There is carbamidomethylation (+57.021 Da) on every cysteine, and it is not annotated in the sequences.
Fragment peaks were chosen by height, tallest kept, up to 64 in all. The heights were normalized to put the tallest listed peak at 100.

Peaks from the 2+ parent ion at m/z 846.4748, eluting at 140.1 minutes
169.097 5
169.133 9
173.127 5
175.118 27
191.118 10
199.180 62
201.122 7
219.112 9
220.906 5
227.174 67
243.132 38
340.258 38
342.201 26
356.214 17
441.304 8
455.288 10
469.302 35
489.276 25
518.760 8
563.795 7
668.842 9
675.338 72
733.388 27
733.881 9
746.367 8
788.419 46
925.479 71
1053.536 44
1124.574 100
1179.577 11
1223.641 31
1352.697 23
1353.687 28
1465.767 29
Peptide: LILEVAQHLGENTVR
Probability correct: 99%
Modifications: none; Molecular formula: C74H126N22O23; Precursor error: -0.9 ppm; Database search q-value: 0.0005
Assignments: 175.118: y1, 489.276: y4, 675.338: y6, 788.419: y7, 925.479: y8, 1053.536: y9, 1124.574: y10, 1223.641: y11, 1352.697: y12, 1465.767: y13, 733.388: y13^2, 227.174: b2, 340.258: b3, 469.302: b4, 518.760: y9-17^2, 199.180: a2, 441.304: a4, 173.127: internal TV-28, 201.122: internal TV, 243.132: internal LE, 342.201: internal LEV, 356.214: internal ILE

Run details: Experimental condition: organism: Trichodesmium; material: colonies of mixed morphology; setting: open ocean surface, subtropical Atlantic; extract: SDS protein extract, tryptic digest. The protease used was trypsin. Acquisition instrument: Q Exactive HF.